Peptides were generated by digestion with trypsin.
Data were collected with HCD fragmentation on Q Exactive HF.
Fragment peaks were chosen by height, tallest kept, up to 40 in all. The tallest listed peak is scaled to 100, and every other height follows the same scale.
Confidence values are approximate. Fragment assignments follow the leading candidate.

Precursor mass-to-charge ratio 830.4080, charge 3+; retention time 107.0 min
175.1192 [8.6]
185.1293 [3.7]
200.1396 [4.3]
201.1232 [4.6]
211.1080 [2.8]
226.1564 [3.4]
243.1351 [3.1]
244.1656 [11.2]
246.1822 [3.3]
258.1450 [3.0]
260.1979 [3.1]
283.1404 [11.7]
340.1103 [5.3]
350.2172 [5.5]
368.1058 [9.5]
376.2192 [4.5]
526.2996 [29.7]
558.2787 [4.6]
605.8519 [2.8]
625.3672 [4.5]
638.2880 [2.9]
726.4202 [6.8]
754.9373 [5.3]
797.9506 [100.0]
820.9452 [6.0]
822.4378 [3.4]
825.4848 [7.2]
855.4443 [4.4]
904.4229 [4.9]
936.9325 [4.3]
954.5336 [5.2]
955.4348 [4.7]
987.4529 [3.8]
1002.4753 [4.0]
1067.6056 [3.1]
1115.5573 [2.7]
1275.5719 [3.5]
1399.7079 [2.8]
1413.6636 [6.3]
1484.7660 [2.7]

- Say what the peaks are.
  m/z 244.1656: y2 +PK
m/z 526.2996: y5 +PGQ
m/z 625.3672: y6 +V
m/z 726.4202: y7 +T
m/z 825.4848: y8 +V
m/z 954.5336: y9 +E
m/z 1067.6056: y10 +L
m/z 350.2172: b3 +LVH
m/z 855.4443: b7
m/z 1002.4753: b8 +M(ox)
m/z 1275.5719: b11 +TDG
m/z 638.2880: b11^2
m/z 226.1564: y2-H2O
m/z 283.1404: int(PGQ)

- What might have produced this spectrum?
  LVHVENYM(ox)TDGM(ox)LEVTVPGQPK, very strong

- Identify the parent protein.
  MOSC domain-containing protein (CELE_F22B8.7, O45394, Caenorhabditis elegans), residues 100 to 121.

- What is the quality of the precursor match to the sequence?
  The m/z calculates to 830.4065, so the error is +1.8 ppm.

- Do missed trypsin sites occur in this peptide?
  None were missed.